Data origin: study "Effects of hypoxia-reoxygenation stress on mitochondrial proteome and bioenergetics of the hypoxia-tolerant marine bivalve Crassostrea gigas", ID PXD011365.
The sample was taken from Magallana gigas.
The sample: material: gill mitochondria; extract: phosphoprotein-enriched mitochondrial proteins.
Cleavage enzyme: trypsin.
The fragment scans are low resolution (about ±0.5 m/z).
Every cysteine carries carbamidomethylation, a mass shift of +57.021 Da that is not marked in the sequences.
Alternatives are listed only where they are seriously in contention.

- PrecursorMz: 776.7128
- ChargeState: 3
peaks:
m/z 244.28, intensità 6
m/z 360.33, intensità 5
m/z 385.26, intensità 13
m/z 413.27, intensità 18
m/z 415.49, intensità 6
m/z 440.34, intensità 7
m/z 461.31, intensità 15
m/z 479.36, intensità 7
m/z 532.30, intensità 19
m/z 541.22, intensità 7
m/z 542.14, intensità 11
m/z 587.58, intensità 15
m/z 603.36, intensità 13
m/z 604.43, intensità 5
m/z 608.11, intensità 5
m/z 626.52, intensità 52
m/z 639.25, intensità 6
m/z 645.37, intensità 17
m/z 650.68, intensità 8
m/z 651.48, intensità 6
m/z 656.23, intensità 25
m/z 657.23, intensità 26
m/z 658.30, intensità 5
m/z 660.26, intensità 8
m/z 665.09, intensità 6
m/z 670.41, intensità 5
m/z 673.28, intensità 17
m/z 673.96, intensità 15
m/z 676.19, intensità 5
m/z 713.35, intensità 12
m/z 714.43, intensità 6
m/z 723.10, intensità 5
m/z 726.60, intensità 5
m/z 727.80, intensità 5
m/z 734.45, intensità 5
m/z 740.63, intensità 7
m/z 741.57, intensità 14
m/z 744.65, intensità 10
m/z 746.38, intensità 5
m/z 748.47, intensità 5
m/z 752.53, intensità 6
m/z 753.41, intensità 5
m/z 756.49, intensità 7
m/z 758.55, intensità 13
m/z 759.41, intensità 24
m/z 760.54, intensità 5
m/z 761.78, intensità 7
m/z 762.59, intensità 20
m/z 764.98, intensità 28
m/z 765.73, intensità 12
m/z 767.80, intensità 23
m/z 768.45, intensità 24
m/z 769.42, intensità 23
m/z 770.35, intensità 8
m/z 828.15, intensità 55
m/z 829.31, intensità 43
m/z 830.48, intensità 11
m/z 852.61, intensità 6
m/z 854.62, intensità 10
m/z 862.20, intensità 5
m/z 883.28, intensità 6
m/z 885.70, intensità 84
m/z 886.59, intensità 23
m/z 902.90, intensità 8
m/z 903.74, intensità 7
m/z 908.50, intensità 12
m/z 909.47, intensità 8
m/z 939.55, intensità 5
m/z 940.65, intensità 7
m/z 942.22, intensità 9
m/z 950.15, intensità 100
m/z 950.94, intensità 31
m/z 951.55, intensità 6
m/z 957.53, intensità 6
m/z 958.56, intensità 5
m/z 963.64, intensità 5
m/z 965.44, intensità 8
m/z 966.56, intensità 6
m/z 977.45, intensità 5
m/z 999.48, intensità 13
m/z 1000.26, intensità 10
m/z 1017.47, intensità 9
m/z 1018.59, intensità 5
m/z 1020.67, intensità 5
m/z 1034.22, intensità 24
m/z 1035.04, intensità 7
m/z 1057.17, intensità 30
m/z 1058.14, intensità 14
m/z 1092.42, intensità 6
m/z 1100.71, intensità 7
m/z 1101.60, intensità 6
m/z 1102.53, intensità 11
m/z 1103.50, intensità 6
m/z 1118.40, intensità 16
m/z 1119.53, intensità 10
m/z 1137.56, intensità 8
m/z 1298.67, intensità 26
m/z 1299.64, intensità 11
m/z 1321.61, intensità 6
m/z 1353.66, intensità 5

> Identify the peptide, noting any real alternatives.
QSDVEDLPVGDSEKPEYPVPK, probability 0.99

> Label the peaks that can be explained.
950.15 y17(2+) | 885.70 y16(2+) | 828.15 y15(2+) | 1057.17 y19(2+) | 657.23 b6-NH3 | 656.23 b6-H2O | 1034.22 b19-H2O(2+) | 759.41 a7 | 762.59 y14-H2O(2+) | 673.28 y12(2+) | 587.58 y10(2+) | 741.57 b14-H2O(2+) | 999.48 y18(2+) | 603.36 y5 | 542.14 b5-NH3 | 854.62 b16-H2O(2+) | 965.44 b9-H2O | 1100.71 y20(2+) | 440.34 y4 | 541.22 b5-H2O | 244.28 y2 | 957.53 y8 | 966.56 b9-H2O 13C | 723.10 y13(2+) | 939.55 y8-H2O | 658.30 b6-NH3 13C | 604.43 y5 13C